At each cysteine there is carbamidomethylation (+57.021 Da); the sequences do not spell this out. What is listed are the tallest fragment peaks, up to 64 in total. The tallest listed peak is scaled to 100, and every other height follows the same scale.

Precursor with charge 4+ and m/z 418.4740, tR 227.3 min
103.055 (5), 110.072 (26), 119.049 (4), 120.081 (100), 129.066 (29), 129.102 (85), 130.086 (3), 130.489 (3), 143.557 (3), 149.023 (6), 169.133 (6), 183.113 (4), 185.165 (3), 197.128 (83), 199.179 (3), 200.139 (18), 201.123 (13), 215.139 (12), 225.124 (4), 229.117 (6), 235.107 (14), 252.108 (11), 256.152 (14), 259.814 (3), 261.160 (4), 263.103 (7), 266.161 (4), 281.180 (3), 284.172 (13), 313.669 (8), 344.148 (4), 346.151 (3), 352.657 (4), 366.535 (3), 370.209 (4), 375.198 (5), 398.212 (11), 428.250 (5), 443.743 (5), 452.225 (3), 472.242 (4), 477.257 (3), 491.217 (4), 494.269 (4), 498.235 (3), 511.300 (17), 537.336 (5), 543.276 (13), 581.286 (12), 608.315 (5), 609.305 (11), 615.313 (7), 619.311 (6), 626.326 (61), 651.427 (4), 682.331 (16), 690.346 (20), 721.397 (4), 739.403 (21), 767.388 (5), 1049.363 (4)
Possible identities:
#1 EIAKLDDFLDLNHK (0.99)
Mods: none; Error: -0.4 ppm; Source protein: Ubiquitin-like domain-containing CTD phosphatase 1 (UBLCP1, Q8WVY7); Protein positions: 293-306; Protein's organism: Homo sapiens; Observed mass: 1669.867 Da
Fragment ions:
103.055 5 n/a
110.072 26 imm(H)
119.049 4 n/a
120.081 100 imm(F)
129.066 29 n/a
129.102 85 y1-18
130.086 3 y1-17
130.489 3 n/a
143.557 3 n/a
149.023 6 n/a
169.133 6 n/a
183.113 4 n/a
185.165 3 n/a
197.128 83 n/a
199.179 3 n/a
200.139 18 int. AK
201.123 13 int. LD-28
215.139 12 a2
225.124 4 b2-18
229.117 6 int. LD
235.107 14 int. DF-28
252.108 11 int. NH
256.152 14 y4^2
259.814 3 n/a
261.160 4 int. FL
263.103 7 int. DF
266.161 4 y2-18
281.180 3 n/a
284.172 13 y2
313.669 8 y5^2
344.148 4 int. LDD
346.151 3 n/a
352.657 4 n/a
366.535 3 n/a
370.209 4 y6^2
375.198 5 n/a
398.212 11 y3
428.250 5 int. AKLD
443.743 5 y7^2
452.225 3 n/a
472.242 4 int. KLDD
477.257 3 n/a
491.217 4 int. LDDF
494.269 4 y4-17
498.235 3 n/a
511.300 17 y4
537.336 5 b5-18
543.276 13 n/a
581.286 12 n/a
608.315 5 y5-18
609.305 11 y5-17
615.313 7 y10^2
619.311 6 n/a
626.326 61 y5
651.427 4 n/a
682.331 16 n/a
690.346 20 n/a
721.397 4 y6-18
739.403 21 n/a
767.388 5 b7-18
1049.363 4 n/a

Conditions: The origin of the sample is Homo sapiens. Conditions of this sample: strain: HCT116; material: cells; medium: SILAC RPMI 1640 with dialysed fetal bovine serum; method: triple SILAC, Q Exactive DDA Top12 proteome. enzyme=trypsin. Fragmentation method: HCD.